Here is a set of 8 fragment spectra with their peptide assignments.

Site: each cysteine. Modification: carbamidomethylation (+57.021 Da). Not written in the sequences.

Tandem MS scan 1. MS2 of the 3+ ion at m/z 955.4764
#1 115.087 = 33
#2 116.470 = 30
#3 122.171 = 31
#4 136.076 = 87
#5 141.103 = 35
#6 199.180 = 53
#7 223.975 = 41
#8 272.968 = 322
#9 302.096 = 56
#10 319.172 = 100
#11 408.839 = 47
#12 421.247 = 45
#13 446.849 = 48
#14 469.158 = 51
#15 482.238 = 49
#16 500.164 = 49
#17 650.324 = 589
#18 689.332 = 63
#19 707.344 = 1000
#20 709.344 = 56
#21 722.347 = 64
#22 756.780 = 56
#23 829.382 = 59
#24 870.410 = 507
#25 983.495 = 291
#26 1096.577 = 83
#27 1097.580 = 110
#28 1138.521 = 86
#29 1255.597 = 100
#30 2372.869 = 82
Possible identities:
1. DLYHYITSYVVDGEIIIYGPAYSGR (0.90)
Mods: none; Theoretical neutral mass: 2863.4069 Da; Matched intensity: 74%; Protein match: Pregnancy-specific beta-1-glycoprotein 1 (PSG1, P11464); Position in protein: 74-98
Annotated peaks: 319.172 -> y_3 | 482.238 -> y_4 | 650.324 -> y_6 | 707.344 -> y_7 | 870.410 -> y_8 | 983.495 -> y_9 | 1096.577 -> y_10 | 1255.597 -> b_10 | 689.332 -> y_7-H2O | 1138.521 -> b_9-H2O | 302.096 -> int. DGE | 136.076 -> immonium Y | 1097.580 -> y_10 13C

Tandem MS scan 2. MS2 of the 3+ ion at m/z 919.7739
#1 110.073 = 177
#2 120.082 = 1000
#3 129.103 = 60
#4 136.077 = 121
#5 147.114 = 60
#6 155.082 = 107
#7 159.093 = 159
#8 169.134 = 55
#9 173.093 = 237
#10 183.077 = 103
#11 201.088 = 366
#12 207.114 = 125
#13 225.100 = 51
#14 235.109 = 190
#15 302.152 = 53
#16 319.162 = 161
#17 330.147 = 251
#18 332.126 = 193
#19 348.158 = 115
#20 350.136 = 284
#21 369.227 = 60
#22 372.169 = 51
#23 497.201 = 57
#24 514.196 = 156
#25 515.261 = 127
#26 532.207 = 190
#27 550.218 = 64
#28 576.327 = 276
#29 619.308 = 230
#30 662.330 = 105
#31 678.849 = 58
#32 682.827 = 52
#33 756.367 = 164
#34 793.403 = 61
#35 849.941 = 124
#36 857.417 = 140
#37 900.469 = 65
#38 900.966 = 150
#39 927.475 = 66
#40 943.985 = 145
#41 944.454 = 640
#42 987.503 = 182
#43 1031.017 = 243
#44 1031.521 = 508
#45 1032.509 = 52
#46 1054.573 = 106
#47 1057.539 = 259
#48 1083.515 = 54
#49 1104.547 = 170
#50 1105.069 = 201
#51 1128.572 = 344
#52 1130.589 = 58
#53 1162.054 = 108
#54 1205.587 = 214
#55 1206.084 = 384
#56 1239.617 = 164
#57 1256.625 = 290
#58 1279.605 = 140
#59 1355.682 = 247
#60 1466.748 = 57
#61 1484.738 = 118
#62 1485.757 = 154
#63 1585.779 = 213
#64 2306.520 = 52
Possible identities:
1. EAFSN[+0.9840]FSSSTLTEVQAISTHGGSVGDK (0.99)
Mods: deamidation on N5; Theoretical neutral mass: 2756.2777 Da; Matched intensity: 77%; Protein match: Asialoglycoprotein receptor 2 (ASGR2, P07307); Position in protein: 98-124
Annotated peaks: 147.114 -> y_1 | 319.162 -> y_3 | 619.308 -> y_7 | 756.367 -> y_8 | 857.417 -> y_9 | 944.454 -> y_10 | 1057.539 -> y_11 | 1128.572 -> y_12 | 1256.625 -> y_13 | 1355.682 -> y_14 | 1484.738 -> y_15 | 1585.779 -> y_16 | 793.403 -> y_16^2+ | 849.941 -> y_17^2+ | 900.469 -> y_18^2+ | 943.985 -> y_19^2+ | 987.503 -> y_20^2+ | 1031.017 -> y_21^2+ | 1104.547 -> y_22^2+ | 1162.054 -> y_23^2+ | 1205.587 -> y_24^2+ | 201.088 -> b_2 | 348.158 -> b_3 | 550.218 -> b_5 | 129.103 -> y_1-H2O | 1239.617 -> y_13-NH3 | 1466.748 -> y_15-H2O | 183.077 -> b_2-H2O | 330.147 -> b_3-H2O | 532.207 -> b_5-H2O | 173.093 -> a_2 | 207.114 -> int. FS-CO | 235.109 -> int. FS | 332.126 -> int. FSN[+0.9840]-H2O | 350.136 -> int. FSN[+0.9840] | 110.073 -> immonium H | 120.082 -> immonium F | 1031.521 -> y_21^2+ 13C | 1206.084 -> y_24^2+ 13C

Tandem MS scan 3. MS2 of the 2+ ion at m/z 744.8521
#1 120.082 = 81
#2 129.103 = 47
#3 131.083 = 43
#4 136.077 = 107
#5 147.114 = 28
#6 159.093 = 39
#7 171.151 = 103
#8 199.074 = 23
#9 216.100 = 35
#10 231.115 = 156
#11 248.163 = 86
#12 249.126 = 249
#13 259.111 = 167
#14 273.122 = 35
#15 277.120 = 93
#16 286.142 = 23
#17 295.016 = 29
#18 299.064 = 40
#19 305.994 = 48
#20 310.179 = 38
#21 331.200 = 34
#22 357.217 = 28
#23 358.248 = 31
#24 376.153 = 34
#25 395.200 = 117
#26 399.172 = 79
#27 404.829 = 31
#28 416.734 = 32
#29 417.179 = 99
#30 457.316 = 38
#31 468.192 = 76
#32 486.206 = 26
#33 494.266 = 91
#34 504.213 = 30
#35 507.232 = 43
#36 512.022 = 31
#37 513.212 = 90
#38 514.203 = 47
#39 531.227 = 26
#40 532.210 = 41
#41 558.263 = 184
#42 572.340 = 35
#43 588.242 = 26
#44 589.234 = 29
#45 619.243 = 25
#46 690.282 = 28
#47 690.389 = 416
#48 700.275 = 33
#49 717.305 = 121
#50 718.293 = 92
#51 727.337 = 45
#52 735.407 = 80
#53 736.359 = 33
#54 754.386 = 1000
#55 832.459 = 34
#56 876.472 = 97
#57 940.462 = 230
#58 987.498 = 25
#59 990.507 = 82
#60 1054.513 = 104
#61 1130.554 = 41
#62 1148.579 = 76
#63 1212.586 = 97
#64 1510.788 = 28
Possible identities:
1. EFGTNWPVYM[+15.9949]TK (0.99)
Mods: oxidation on M10; Theoretical neutral mass: 1487.6755 Da; Matched intensity: 72%; Protein match: Cytidine deaminase (CDA, P32320); Position in protein: 108-119
Annotated peaks: 147.114 -> y_1 | 248.163 -> y_2 | 395.200 -> y_3 | 558.263 -> y_4 | 754.386 -> y_6 | 940.462 -> y_7 | 1054.513 -> y_8 | 1212.586 -> y_10 | 277.120 -> b_2 | 129.103 -> y_1-H2O | 331.200 -> y_3-CH4SO | 494.266 -> y_4-CH4SO | 690.389 -> y_6-CH4SO | 876.472 -> y_7-CH4SO | 990.507 -> y_8-CH4SO | 1148.579 -> y_10-CH4SO | 259.111 -> b_2-H2O | 417.179 -> b_4-H2O | 531.227 -> b_5-H2O | 532.210 -> b_5-NH3 | 717.305 -> b_6-H2O | 718.293 -> b_6-NH3 | 249.126 -> a_2 | 216.100 -> int. TN | 273.122 -> int. GTN | 507.232 -> int. PVYM[+15.9949] | 120.082 -> immonium F | 136.077 -> immonium Y | 159.093 -> immonium W

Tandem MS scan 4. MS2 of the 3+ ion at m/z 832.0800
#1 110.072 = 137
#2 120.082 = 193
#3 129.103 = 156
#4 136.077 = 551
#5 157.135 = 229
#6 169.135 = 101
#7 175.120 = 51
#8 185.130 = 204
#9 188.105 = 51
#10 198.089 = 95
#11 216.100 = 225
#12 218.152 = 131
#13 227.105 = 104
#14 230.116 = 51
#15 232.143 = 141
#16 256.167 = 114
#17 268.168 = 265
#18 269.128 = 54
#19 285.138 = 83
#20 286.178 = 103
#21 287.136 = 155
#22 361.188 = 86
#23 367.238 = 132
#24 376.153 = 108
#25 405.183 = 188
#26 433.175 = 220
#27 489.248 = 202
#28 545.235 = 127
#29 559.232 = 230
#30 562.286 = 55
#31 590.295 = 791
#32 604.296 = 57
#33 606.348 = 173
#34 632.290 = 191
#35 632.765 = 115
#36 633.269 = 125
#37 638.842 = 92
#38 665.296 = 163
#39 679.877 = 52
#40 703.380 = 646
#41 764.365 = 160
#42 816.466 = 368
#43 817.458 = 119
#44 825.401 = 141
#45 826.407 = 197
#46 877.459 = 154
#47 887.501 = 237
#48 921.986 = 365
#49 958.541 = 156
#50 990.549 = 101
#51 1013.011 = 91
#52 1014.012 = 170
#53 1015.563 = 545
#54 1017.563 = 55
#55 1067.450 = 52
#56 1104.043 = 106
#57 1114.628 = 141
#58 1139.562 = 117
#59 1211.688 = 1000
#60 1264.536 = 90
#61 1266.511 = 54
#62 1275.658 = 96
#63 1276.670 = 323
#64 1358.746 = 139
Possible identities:
1. [+42.0106]-KSAYCPYSHFPVGAALLTQEGR (0.98)
Mods: acetylation on the N-terminus; Theoretical neutral mass: 2493.2111 Da; Matched intensity: 60%; Protein match: Cytidine deaminase (CDA, P32320); Position in protein: 27-48
Annotated peaks: 175.120 -> y_1 | 232.143 -> y_2 | 361.188 -> y_3 | 489.248 -> y_4 | 590.295 -> y_5 | 703.380 -> y_6 | 816.466 -> y_7 | 887.501 -> y_8 | 958.541 -> y_9 | 1015.563 -> y_10 | 1114.628 -> y_11 | 1211.688 -> y_12 | 606.348 -> y_12^2+ | 1358.746 -> y_13 | 679.877 -> y_13^2+ | 921.986 -> y_17^2+ | 287.136 -> y_5-NH3^2+ | 826.407 -> prec-NH3^3+ | 157.135 -> int. AL-CO | 185.130 -> int. AL | 230.116 -> int. TQ | 256.167 -> int. AAL | 285.138 -> int. HF | 632.290 -> int. PYSHF | 110.072 -> immonium H | 120.082 -> immonium F | 136.077 -> immonium Y

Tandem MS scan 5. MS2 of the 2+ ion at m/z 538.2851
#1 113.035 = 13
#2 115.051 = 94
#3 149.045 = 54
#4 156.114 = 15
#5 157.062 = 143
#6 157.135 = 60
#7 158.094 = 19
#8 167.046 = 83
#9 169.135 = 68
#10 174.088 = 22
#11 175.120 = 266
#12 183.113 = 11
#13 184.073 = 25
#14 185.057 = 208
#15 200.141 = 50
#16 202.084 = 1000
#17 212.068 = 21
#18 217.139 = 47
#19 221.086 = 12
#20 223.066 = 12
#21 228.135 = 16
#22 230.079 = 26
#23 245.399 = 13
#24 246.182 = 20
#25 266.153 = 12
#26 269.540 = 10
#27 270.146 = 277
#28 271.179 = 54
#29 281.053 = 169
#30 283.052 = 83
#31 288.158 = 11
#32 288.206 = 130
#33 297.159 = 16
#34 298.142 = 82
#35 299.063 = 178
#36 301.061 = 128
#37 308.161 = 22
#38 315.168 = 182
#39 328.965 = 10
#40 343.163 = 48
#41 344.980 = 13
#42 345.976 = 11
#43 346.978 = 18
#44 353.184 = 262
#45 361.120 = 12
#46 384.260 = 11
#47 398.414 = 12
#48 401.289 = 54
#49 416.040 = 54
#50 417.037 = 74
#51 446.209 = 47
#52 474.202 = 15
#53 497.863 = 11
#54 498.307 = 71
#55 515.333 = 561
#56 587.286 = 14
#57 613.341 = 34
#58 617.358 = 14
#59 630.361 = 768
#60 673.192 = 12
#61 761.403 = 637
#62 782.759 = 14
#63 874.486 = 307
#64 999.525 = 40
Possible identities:
1. SNLMN[+0.9840]NILR (0.99)
Mods: deamidation on N5; Theoretical neutral mass: 1074.5492 Da; Matched intensity: 68%; Protein match: Ras-specific guanine nucleotide-releasing factor RalGPS2 (RALGPS2, Q86X27); Position in protein: 229-237
Annotated peaks: 175.120 -> y_1 | 288.206 -> y_2 | 401.289 -> y_3 | 515.333 -> y_4 | 630.361 -> y_5 | 761.403 -> y_6 | 874.486 -> y_7 | 202.084 -> b_2 | 315.168 -> b_3 | 446.209 -> b_4 | 158.094 -> y_1-NH3 | 271.179 -> y_2-NH3 | 384.260 -> y_3-NH3 | 498.307 -> y_4-NH3 | 184.073 -> b_2-H2O | 185.057 -> b_2-NH3 | 297.159 -> b_3-H2O | 298.142 -> b_3-NH3 | 174.088 -> a_2 | 200.141 -> int. NL-CO | 228.135 -> int. NL | 230.079 -> int. N[+0.9840]N | 343.163 -> int. N[+0.9840]NI | 361.120 -> int. MN[+0.9840]N | 474.202 -> int. NLMN[+0.9840]

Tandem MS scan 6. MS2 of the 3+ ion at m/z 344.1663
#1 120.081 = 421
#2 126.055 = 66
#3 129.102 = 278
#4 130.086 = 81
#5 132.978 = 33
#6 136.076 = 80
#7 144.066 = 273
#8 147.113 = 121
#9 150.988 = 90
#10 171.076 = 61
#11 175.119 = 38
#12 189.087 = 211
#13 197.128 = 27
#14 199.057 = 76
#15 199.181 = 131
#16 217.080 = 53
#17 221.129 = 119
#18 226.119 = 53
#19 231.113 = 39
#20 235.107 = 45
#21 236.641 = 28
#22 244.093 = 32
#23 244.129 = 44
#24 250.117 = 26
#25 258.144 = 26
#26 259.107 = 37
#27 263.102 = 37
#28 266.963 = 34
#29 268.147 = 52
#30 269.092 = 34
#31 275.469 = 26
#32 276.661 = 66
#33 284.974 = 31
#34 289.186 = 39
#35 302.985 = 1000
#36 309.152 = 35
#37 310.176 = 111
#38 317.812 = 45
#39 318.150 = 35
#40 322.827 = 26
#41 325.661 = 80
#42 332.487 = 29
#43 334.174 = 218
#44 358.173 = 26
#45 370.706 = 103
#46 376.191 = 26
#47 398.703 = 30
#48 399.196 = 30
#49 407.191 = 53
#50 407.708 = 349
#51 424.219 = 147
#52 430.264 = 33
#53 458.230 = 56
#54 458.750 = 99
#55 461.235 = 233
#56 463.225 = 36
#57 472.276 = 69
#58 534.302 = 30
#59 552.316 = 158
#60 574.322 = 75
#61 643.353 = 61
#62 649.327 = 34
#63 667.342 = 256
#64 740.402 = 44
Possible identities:
1. DTFDKNYK (0.99)
Mods: none; Theoretical neutral mass: 1029.4767 Da; Matched intensity: 48%; Protein match: Ras-related protein Rab-34 (RAB34, Q9BZG1); Position in protein: 75-82
Annotated peaks: 147.113 -> y_1 | 310.176 -> y_2 | 424.219 -> y_3 | 552.316 -> y_4 | 276.661 -> y_4^2+ | 667.342 -> y_5 | 334.174 -> y_5^2+ | 407.708 -> y_6^2+ | 458.230 -> y_7^2+ | 217.080 -> b_2 | 129.102 -> y_1-H2O | 130.086 -> y_1-NH3 | 407.191 -> y_3-NH3 | 534.302 -> y_4-H2O | 268.147 -> y_4-NH3^2+ | 649.327 -> y_5-H2O | 325.661 -> y_5-NH3^2+ | 398.703 -> y_6-H2O^2+ | 399.196 -> y_6-NH3^2+ | 189.087 -> a_2 | 235.107 -> int. FD-CO | 244.129 -> int. DK | 263.102 -> int. FD | 358.173 -> int. DKN | 120.081 -> immonium F | 136.076 -> immonium Y

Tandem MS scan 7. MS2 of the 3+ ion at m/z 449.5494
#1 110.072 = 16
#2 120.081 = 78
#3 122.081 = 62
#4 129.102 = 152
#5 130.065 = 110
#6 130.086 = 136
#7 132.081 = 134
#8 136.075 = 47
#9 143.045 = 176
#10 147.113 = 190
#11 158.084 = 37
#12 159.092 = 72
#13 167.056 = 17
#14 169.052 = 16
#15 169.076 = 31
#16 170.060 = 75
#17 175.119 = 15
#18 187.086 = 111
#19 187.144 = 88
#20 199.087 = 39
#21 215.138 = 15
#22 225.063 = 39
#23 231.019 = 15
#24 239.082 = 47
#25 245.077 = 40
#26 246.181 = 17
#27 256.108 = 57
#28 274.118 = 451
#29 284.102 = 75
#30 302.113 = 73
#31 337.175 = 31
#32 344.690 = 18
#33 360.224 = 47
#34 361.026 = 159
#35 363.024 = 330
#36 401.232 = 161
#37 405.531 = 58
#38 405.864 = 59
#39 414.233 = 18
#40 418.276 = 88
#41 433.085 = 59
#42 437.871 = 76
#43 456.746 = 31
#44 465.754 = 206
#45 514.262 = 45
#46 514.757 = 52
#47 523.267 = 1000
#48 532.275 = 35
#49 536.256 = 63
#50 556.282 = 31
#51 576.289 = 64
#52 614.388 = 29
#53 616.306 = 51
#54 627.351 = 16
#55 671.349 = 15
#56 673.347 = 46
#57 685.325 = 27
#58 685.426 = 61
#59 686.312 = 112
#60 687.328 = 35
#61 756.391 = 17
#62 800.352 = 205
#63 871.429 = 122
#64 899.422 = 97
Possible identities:
1. DWDEIRGDNVK (0.99)
Mods: none; Theoretical neutral mass: 1345.6262 Da; Matched intensity: 49%; Protein match: Tyrosine-protein kinase Yes (YES1, P07947); Position in protein: 200-210
Annotated peaks: 147.113 -> y_1 | 246.181 -> y_2 | 360.224 -> y_3 | 532.275 -> y_5 | 344.690 -> y_6^2+ | 401.232 -> y_7^2+ | 465.754 -> y_8^2+ | 523.267 -> y_9^2+ | 616.306 -> y_10^2+ | 302.113 -> b_2 | 129.102 -> y_1-H2O | 130.086 -> y_1-NH3 | 514.262 -> y_5-H2O | 671.349 -> y_6-NH3 | 456.746 -> y_8-H2O^2+ | 514.757 -> y_9-NH3^2+ | 284.102 -> b_2-H2O | 274.118 -> a_2 | 245.077 -> int. DE | 159.092 -> immonium W

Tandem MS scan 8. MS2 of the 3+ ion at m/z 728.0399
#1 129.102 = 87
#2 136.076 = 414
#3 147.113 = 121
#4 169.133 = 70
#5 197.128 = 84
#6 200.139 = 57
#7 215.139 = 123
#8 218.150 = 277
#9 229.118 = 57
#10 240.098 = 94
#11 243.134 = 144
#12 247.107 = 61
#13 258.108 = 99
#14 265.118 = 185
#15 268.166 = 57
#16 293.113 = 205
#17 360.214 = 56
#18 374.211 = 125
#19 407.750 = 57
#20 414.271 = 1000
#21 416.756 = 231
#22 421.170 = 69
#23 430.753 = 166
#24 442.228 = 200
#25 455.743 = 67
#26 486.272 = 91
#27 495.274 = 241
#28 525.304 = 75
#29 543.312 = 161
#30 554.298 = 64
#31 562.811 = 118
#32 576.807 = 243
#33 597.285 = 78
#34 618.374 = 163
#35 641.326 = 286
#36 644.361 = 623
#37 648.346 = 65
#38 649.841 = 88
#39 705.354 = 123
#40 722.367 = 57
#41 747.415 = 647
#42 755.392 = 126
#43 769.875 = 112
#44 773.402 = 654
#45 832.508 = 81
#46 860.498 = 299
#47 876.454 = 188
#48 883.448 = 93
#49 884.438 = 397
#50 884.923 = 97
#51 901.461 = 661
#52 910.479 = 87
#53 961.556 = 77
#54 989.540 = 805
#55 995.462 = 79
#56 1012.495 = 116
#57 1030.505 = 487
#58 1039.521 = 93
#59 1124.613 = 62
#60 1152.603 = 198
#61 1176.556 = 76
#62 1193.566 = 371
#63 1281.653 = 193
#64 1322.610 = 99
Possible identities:
1. KRAYVEIEYEQETEPVAK (0.99)
Mods: none; Theoretical neutral mass: 2181.0954 Da; Matched intensity: 89%; Protein match: Protein MAK16 homolog (MAK16, Q9BXY0); Position in protein: 279-296
Annotated peaks: 147.113 -> y_1 | 218.150 -> y_2 | 414.271 -> y_4 | 543.312 -> y_5 | 644.361 -> y_6 | 773.402 -> y_7 | 901.461 -> y_8 | 1030.505 -> y_9 | 1193.566 -> y_10 | 597.285 -> y_10^2+ | 1322.610 -> y_11 | 618.374 -> b_5 | 747.415 -> b_6 | 374.211 -> b_6^2+ | 860.498 -> b_7 | 430.753 -> b_7^2+ | 989.540 -> b_8 | 495.274 -> b_8^2+ | 1152.603 -> b_9 | 576.807 -> b_9^2+ | 1281.653 -> b_10 | 641.326 -> b_10^2+ | 705.354 -> b_11^2+ | 769.875 -> b_12^2+ | 884.923 -> b_14^2+ | 129.102 -> y_1-H2O | 200.139 -> y_2-H2O | 525.304 -> y_5-H2O | 755.392 -> y_7-H2O | 883.448 -> y_8-H2O | 884.438 -> y_8-NH3 | 442.228 -> y_8-H2O^2+ | 1012.495 -> y_9-H2O | 486.272 -> b_8-H2O^2+ | 832.508 -> a_7 | 1124.613 -> a_9 | 722.367 -> prec-NH3^3+ | 169.133 -> int. PV-CO | 197.128 -> int. PV | 215.139 -> int. EI-CO | 229.118 -> int. VE | 240.098 -> int. EQ-H2O | 243.134 -> int. EI | 258.108 -> int. EQ | 265.118 -> int. EY-CO | 268.166 -> int. PVA | 293.113 -> int. EY | 421.170 -> int. YEQ | 136.076 -> immonium Y

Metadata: The sample under study is from Homo sapiens. Digestion of the proteins employed trypsin. The spectra were recorded with HCD fragmentation.